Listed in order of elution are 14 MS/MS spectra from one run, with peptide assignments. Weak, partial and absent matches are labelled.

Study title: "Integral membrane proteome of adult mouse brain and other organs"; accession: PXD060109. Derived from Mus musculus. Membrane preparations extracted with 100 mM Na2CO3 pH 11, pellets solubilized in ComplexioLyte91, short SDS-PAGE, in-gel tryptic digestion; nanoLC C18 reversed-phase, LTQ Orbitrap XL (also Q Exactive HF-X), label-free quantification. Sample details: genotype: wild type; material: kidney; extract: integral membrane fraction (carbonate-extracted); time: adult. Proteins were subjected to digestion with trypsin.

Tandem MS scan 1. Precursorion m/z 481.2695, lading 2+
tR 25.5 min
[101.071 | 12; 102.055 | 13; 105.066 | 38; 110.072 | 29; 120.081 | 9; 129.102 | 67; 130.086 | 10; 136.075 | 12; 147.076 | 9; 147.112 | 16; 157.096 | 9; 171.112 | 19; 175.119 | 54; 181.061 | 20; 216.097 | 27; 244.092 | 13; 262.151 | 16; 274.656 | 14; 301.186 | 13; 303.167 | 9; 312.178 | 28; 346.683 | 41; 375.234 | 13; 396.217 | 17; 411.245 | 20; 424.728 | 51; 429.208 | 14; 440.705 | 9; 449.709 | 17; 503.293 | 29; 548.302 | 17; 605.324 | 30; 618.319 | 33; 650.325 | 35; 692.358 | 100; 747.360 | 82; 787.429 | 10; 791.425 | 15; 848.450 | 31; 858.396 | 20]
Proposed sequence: LGVSGHVHR, probability 0.99
Mods: none | Theoretical neutral mass: 960.5253 Da | Protein match: Solute carrier family 25 member 16 (Slc25a16, Q8C0K5) | Protein positions: 125-133 | Organism: Mus musculus | Order not fixed by the main ion series: none
Peak identities: 692.358 is y6; 129.102 is GV-CO internal; 175.119 is y1; 424.728 is y8(2+); 346.683 is y6(2+); 848.450 is y8; 605.324 is y5; 110.072 is immonium H; 312.178 is y2; 411.245 is y3; 171.112 is b2; 396.217 is y7(2+); 548.302 is y4; 791.425 is y7; 274.656 is y4(2+); 157.096 is GV internal; 303.167 is y5(2+)

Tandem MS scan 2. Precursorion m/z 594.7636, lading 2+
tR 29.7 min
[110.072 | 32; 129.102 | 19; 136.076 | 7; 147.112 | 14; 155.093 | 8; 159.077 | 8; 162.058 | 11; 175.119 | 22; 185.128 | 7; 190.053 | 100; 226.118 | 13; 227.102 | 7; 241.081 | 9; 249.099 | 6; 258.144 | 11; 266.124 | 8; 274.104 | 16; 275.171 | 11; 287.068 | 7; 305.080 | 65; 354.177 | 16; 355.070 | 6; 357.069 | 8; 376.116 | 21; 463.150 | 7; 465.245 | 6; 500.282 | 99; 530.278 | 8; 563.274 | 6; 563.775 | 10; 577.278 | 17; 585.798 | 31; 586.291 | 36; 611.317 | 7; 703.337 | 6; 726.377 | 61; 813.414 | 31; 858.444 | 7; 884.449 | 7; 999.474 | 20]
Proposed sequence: (+42.01)-M(+15.99)DASPEPQQK, probability 0.99
Mods: acetylation on the N-terminus and oxidation on M1 | Theoretical neutral mass: 1187.5129 Da | Protein match: Sulfate anion transporter 1 (Slc26a1, P58735) | Protein positions: 1-10 | Organism: Mus musculus | Order not fixed by the main ion series: P5-E6, P7-Q8
Peak identities: 190.053 is b1; 500.282 is y4; 305.080 is b2; 726.377 is y6; 813.414 is y7; 376.116 is b3; 999.474 is y9; 129.102 is y1-H2O; 274.104 is DAS internal; 354.177 is PQQ internal; 147.112 is y1; 226.118 is PQ internal; 162.058 is a1; 258.144 is y2-NH3; 275.171 is y2; 241.081 is b2-CH4SO; 159.077 is AS internal; 227.102 is PE internal; 611.317 is y5-H2O; 884.449 is y8; 287.068 is b2-H2O; 463.150 is b4

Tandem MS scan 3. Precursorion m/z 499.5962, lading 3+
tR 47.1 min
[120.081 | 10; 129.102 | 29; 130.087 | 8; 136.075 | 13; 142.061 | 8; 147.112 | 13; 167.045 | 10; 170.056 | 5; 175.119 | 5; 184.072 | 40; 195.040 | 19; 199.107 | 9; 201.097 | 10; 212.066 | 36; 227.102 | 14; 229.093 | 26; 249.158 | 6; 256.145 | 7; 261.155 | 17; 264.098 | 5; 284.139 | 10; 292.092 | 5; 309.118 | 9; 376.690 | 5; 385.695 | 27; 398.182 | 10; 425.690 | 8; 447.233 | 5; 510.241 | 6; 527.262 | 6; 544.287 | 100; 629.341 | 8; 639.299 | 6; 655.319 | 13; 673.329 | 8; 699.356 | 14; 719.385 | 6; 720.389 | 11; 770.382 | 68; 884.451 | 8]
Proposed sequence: VFRPETKEEFSK, probability 0.90
Mods: none | Theoretical neutral mass: 1495.7671 Da | Protein match: 3 beta-hydroxysteroid dehydrogenase/Delta 5-->4-isomerase type 1 (Hsd3b1, P24815) | Protein positions: 38-49 | Organism: Mus musculus | Order not fixed by the main ion series: F2-E5, T6-K7, E8-S11
Peak identities: 129.102 is y1-H2O; 699.356 is y11(2+); 147.112 is y1; 120.081 is immonium F; 130.087 is y1-NH3; 629.341 is b5; 639.299 is y5
Probably mixed in: NNPEPWNK (2+, m/z 499.74): 229.093 is b2; 261.155 is y2; 447.233 is y3; 544.287 is y4; 673.329 is y5; 770.382 is y6

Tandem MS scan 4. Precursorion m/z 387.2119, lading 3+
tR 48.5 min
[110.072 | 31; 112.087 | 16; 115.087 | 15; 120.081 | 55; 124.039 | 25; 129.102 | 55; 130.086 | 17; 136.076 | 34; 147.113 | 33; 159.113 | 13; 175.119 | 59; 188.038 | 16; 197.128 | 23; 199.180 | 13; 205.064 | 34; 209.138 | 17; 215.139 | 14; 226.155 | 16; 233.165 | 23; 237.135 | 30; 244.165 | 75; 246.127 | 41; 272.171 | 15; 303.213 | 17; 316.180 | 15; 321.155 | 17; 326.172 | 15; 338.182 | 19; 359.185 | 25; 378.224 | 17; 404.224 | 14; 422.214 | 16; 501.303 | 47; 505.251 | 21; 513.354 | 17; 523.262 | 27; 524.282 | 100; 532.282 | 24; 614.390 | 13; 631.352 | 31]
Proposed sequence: HVANTLSVYR, probability 0.99
Mods: none | Theoretical neutral mass: 1158.6146 Da | Protein match: GPI-anchor transamidase (Pigk, Q9CXY9) | Protein positions: 61-70 | Organism: Mus musculus | Order not fixed by the main ion series: H1-V2, A3-N4, S7-V8
Peak identities: 524.282 is y4; 175.119 is y1; 136.076 is immonium Y; 110.072 is immonium H; 237.135 is b2; 523.262 is b5; 505.251 is b5-H2O; 338.182 is y2; 321.155 is y2-NH3; 209.138 is a2; 112.087 is immonium R-NH3; 422.214 is b4

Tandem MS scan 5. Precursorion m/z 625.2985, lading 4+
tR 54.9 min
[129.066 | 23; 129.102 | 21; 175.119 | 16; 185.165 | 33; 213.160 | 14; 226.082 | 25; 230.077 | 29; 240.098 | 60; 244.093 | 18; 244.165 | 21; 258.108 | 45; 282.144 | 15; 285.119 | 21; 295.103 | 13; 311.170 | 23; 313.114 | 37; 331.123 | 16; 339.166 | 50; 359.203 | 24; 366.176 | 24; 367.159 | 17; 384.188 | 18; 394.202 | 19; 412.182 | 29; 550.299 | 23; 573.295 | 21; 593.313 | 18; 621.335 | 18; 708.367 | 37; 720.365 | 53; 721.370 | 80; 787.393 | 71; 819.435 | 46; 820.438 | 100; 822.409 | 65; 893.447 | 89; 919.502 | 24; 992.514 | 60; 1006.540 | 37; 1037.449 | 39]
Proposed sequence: GGDMSEEKPVDPAPTTVPDGENKK, probability 0.60
Peak identities: 787.393 is y7; 230.077 is b3; 129.102 is y1-H2O; 394.202 is y7(2+); 593.313 is y11(2+)
Probably mixed in: ENSVVFNNTPK (2+, m/z 624.81): 244.093 is b2; 244.165 is y2; 331.123 is b3; 573.295 is y5; 720.365 is y6; 819.435 is y7

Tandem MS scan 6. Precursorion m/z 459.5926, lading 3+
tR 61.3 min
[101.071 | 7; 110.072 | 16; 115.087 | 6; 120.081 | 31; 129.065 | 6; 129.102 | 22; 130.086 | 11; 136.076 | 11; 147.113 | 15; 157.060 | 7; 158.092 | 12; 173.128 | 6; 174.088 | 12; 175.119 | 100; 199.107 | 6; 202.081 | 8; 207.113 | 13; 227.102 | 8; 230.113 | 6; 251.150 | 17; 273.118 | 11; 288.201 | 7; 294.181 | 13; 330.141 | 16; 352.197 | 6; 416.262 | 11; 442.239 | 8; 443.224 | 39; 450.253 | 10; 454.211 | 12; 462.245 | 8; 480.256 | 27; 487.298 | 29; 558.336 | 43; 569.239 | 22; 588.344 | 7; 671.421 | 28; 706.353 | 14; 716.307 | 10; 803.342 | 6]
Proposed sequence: LHTQPELAAQLR, probability 0.99
Mods: none | Theoretical neutral mass: 1375.7572 Da | Protein match: Villin-like protein (Vill, Q91YD6) | Protein positions: 373-384 | Organism: Mus musculus | Order not fixed by the main ion series: L1-H2, P5-E6
Peak identities: 175.119 is y1; 558.336 is y5; 487.298 is y4; 671.421 is y6; 480.256 is b4; 251.150 is b2; 110.072 is immonium H; 706.353 is b6; 158.092 is y1-NH3; 416.262 is y3; 462.245 is b4-H2O; 227.102 is PE internal; 101.071 is immonium Q; 288.201 is y2; 199.107 is PE-CO internal; 352.197 is b3; 230.113 is TQ internal
Probably mixed in: NSFDC(+57.02)FK (2+, m/z 459.19): 147.113 is y1; 202.081 is b2; 294.181 is y2; 454.211 is y3; 569.239 is y4; 716.307 is y5; 803.342 is y6

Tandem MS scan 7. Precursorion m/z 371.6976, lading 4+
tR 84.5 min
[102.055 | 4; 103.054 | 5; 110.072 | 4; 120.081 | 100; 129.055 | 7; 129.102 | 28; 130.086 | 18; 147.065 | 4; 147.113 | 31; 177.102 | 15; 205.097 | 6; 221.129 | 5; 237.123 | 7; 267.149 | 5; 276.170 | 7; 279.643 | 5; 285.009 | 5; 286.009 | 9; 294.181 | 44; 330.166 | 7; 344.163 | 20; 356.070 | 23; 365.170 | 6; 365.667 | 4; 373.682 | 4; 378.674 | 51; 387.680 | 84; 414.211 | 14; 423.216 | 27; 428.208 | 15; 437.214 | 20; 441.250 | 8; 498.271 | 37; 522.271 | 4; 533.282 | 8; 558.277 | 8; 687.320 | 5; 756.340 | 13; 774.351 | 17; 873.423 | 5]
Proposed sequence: TYRHESVLGFFK, probability 0.99
Mods: none | Theoretical neutral mass: 1482.7619 Da | Protein match: Solute carrier family 25 member 45 (Slc25a45, Q8CFJ7) | Protein positions: 46-57 | Organism: Mus musculus | Order not fixed by the main ion series: T1-H4
Peak identities: 120.081 is immonium F; 387.680 is b6(2+); 378.674 is b6-H2O(2+); 294.181 is y2; 498.271 is y4; 147.113 is y1; 129.102 is y1-H2O; 344.163 is b5(2+); 437.214 is b7(2+); 130.086 is y1-NH3; 774.351 is b6; 428.208 is b7-H2O(2+); 177.102 is GF-CO internal; 756.340 is b6-H2O; 441.250 is y3; 558.277 is b4; 276.170 is y2-H2O; 237.123 is a2; 205.097 is GF internal; 221.129 is y3(2+); 873.423 is b7; 687.320 is b5; 279.643 is b4(2+); 102.055 is immonium E; 110.072 is immonium H; 522.271 is b9(2+)

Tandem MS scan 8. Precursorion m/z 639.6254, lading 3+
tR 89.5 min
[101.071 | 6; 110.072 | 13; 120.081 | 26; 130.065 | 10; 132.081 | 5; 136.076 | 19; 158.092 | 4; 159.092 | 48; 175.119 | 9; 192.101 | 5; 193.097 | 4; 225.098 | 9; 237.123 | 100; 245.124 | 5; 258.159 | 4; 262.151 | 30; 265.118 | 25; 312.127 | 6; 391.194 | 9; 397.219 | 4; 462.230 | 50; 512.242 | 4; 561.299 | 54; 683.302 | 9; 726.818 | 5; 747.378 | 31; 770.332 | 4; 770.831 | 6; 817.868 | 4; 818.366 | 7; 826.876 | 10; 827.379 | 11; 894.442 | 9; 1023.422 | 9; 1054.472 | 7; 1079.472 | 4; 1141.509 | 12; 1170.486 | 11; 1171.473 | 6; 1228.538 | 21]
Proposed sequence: TYLSSHSSC(+57.02)FWVAESR, probability 0.99
Mods: carbamidomethylation on C9 | Theoretical neutral mass: 1915.8523 Da | Protein match: N-acetyltransferase family 8 member 3 (Nat8f3, Q9JIY8) | Protein positions: 100-115 | Organism: Mus musculus | Order not fixed by the main ion series: T1-Y2
Peak identities: 237.123 is a2; 561.299 is y5; 462.230 is y4; 159.092 is immonium W; 747.378 is y6; 262.151 is y2; 120.081 is immonium F; 265.118 is b2; 1228.538 is y10; 136.076 is immonium Y; 110.072 is immonium H; 1141.509 is y9; 827.379 is y14(2+) iso1; 1170.486 is b10; 826.876 is y14(2+); 894.442 is y7; 1023.422 is b9; 175.119 is y1; 683.302 is y11(2+); 391.194 is y3; 225.098 is SH internal; 818.366 is y14-NH3(2+); 1054.472 is y8; 312.127 is SSH internal; 770.831 is y13(2+) iso1; 245.124 is y2-NH3; 726.818 is y12(2+); 817.868 is y14-H2O(2+); 770.332 is y13(2+); 158.092 is y1-NH3

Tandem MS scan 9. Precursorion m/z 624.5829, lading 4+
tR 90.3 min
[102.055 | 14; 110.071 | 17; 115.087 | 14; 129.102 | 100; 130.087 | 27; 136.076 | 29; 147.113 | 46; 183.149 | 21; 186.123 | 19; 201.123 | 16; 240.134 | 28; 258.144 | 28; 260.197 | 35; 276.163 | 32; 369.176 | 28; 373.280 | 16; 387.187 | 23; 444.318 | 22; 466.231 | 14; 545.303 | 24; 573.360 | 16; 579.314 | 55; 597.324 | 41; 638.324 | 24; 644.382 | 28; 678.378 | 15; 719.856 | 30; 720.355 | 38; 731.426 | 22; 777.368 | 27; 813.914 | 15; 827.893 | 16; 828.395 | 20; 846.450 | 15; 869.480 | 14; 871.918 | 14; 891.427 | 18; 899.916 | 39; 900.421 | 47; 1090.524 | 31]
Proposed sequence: VEQVKFDALTMHVQPQVAAQQK, probability 0.60
Peak identities: 129.102 is y1-H2O; 147.113 is y1; 258.144 is y2-NH3; 644.382 is y6; 130.087 is y1-NH3; 545.303 is y5; 110.071 is immonium H; 201.123 is a2; 813.914 is b14(2+); 846.450 is b7; 869.480 is y8; 102.055 is immonium E
Probably mixed in: EKEPIVGSTDYGKDEDSAEALLK (4+, m/z 624.31): 260.197 is y2; 373.280 is y3; 387.187 is b3; 444.318 is y4; 573.360 is y5; 597.324 is b5; 731.426 is y7; 1090.524 is y10

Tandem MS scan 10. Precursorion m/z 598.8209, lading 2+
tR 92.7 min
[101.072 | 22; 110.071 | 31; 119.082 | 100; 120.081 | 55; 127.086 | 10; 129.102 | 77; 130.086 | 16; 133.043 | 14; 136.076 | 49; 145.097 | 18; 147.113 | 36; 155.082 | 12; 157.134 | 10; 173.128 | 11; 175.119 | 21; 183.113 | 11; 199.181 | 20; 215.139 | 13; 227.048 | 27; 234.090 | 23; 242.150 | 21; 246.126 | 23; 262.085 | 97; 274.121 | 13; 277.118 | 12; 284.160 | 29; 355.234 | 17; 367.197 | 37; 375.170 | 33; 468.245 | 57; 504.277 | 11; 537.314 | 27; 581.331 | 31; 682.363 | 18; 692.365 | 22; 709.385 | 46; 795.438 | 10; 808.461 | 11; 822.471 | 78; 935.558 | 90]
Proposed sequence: TC(+57.02)LLQITGYK, probability 0.99
Mods: carbamidomethylation on C2 | Theoretical neutral mass: 1195.6271 Da | Protein match: ELMO domain-containing protein 2 (Elmod2, Q8BGF6) | Protein positions: 97-106 | Organism: Mus musculus | Order not fixed by the main ion series: T1-C2, G8-Y9
Peak identities: 262.085 is b2; 935.558 is y8; 822.471 is y7; 129.102 is y1-H2O; 468.245 is y4; 136.076 is immonium Y; 709.385 is y6; 367.197 is y3; 147.113 is y1; 375.170 is b3; 581.331 is y5; 234.090 is a2; 246.126 is C(+57.02)L-CO internal; 101.072 is immonium Q; 692.365 is y6-NH3; 242.150 is LQ internal; 355.234 is LLQ internal; 130.086 is y1-NH3; 133.043 is immonium C(cam); 215.139 is IT internal; 274.121 is C(+57.02)L internal

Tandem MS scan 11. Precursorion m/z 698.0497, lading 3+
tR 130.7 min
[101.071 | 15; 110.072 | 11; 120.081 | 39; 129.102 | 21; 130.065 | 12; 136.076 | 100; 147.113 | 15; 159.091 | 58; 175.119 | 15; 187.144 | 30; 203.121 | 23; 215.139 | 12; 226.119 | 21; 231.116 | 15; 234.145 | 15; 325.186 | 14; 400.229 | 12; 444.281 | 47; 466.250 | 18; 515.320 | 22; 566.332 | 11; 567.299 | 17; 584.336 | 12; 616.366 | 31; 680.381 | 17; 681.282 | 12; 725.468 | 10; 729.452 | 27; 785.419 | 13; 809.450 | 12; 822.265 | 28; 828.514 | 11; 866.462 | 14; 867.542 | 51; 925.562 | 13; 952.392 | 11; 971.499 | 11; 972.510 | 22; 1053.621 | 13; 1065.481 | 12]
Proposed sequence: TLGAQLPQYYEVLTAPISK, probability 0.99
Mods: none | Theoretical neutral mass: 2091.1252 Da | Protein match: Pyridine nucleotide-disulfide oxidoreductase domain-containing protein 2 (Pyroxd2, Q3U4I7) | Protein positions: 211-229 | Organism: Mus musculus | Order not fixed by the main ion series: T1-L2, G3-L6, P7-Q8, Y10-E11, P16-I17
Peak identities: 136.076 is immonium Y; 444.281 is y4; 616.366 is y6; 187.144 is a2; 729.452 is y7; 972.510 is b9; 515.320 is y5; 129.102 is y1-H2O; 226.119 is PQ internal; 147.113 is y1; 234.145 is y2; 101.071 is immonium Q; 866.462 is y15-H2O(2+); 325.186 is b4-H2O; 584.336 is b6; 215.139 is b2; 681.282 is PQYYE internal; 809.450 is b8; 828.514 is y8; 566.332 is b6-H2O

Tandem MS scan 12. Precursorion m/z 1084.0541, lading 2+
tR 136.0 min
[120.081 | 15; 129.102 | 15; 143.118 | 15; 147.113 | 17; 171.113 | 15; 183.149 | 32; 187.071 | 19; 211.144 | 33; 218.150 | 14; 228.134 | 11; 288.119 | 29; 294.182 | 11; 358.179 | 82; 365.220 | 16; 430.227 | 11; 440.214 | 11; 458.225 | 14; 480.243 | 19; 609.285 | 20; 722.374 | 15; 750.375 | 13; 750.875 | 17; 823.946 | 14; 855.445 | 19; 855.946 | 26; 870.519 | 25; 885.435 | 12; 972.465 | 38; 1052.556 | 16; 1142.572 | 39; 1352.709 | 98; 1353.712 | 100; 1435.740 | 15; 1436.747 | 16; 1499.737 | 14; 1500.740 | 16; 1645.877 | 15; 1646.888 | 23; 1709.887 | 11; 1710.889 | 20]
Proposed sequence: GIGETPIM(+15.99)PLGISYIEDFAK, probability 0.99
Mods: oxidation on M8 | Theoretical neutral mass: 2166.0919 Da | Order not fixed by the main ion series: G1-I2, E4-T5, P6-I7, P9-L10, G11-I12
Peak identities: 1353.712 is y12 iso1; 1352.709 is y12; 358.179 is PIM(+15.99) internal; 1142.572 is y10; 972.465 is y8; 211.144 is PI internal; 183.149 is PI-CO internal; 288.119 is GET internal; 855.946 is y15(2+) iso1; 1646.888 is y15-CH4SO iso1; 609.285 is y5; 1710.889 is y15 iso1; 187.071 is GE internal; 480.243 is y4; 855.445 is y15(2+); 147.113 is y1; 750.875 is y13(2+) iso1; 365.220 is y3; 1436.747 is y13-CH4SO iso1; 1500.740 is y13 iso1; 1645.877 is y15-CH4SO; 171.113 is b2; 1435.740 is y13-CH4SO; 129.102 is y1-H2O; 120.081 is immonium F; 143.118 is a2; 722.374 is y6; 1499.737 is y13; 458.225 is b5; 218.150 is y2; 750.375 is y13(2+); 885.435 is y7; 440.214 is b5-H2O; 430.227 is a5; 228.134 is b3; 1709.887 is y15

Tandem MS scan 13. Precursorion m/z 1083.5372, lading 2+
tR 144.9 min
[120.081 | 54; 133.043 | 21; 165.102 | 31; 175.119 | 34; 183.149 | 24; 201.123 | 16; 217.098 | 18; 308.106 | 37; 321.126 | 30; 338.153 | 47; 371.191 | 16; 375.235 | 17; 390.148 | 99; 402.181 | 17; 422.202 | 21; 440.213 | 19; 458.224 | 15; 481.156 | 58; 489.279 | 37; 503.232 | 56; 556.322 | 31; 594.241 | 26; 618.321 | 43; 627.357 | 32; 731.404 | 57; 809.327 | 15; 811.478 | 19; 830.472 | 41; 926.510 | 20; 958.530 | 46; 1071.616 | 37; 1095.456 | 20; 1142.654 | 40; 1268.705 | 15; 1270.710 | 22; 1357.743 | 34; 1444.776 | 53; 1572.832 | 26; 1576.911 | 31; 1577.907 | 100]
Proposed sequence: (+42.01)-MFC(+57.02)LQSSQALQVLENSLR, probability 0.99
Mods: acetylation on the N-terminus and carbamidomethylation on C3 | Theoretical neutral mass: 2165.0609 Da | Protein match: Glycine N-acyltransferase-like protein Keg1 (Keg1, Q9DCY0) | Protein positions: 1-18 | Organism: Mus musculus | Order not fixed by the main ion series: M1-F2, S16-L17
Peak identities: 481.156 is b3; 731.404 is y6; 120.081 is immonium F; 1444.776 is y13; 958.530 is y8; 618.321 is y5; 830.472 is y7; 1142.654 is y10; 308.106 is FC(+57.02) internal; 1071.616 is y9; 489.279 is y4; 175.119 is y1; 1357.743 is y12; 321.126 is b2; 1572.832 is y14; 594.241 is b4; 1270.710 is y11; 133.043 is immonium C(cam); 1095.456 is b9; 375.235 is y3; 402.181 is C(+57.02)LQ internal; 809.327 is b6
Probably mixed in: SISTSLPVLDLIDAIAPNAVR (2+, m/z 1083.11): 201.123 is b2; 556.322 is y5; 627.357 is y6; 811.478 is y8; 926.510 is y9; 1576.911 is y15

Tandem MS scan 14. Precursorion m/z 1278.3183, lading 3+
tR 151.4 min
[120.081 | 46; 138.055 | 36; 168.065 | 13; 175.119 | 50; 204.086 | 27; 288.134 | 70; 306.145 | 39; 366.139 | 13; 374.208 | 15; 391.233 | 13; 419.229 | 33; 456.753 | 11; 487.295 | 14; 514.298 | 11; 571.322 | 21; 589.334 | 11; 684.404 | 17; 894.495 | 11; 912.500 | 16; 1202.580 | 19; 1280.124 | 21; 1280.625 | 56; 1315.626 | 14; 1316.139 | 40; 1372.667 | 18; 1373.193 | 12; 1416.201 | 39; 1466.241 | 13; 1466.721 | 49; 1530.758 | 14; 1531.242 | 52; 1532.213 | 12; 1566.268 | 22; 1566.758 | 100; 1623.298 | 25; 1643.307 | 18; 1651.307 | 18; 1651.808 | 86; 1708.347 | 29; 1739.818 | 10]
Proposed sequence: GTFLLGLAETSLAGVANHLLDC(+57.02)FIYEDQIRPQDR, probability 0.90
Mods: carbamidomethylation on C22 | Theoretical neutral mass: 3831.9254 Da | Protein match: Band 3 anion transport protein (Slc4a1, P04919) | Protein positions: 131-164 | Organism: Mus musculus | Order not fixed by the main ion series: G1-F3, T10-L12, G14-D21, C22-D27, Q28-D33
Peak identities: 288.134 is b3-H2O; 1280.625 is y21(2+) iso1; 175.119 is y1; 120.081 is immonium F; 1316.139 is y22(2+) iso1; 306.145 is b3; 419.229 is b4; 1566.268 is y27(2+); 571.322 is b6-H2O; 1280.124 is y21(2+); 1651.307 is y29(2+); 684.404 is b7-H2O; 912.500 is y7; 1315.626 is y22(2+); 1530.758 is y26(2+); 391.233 is a4; 1466.241 is y25(2+); 456.753 is y7(2+); 894.495 is y7-H2O; 514.298 is b5-H2O; 589.334 is b6; 1739.818 is y13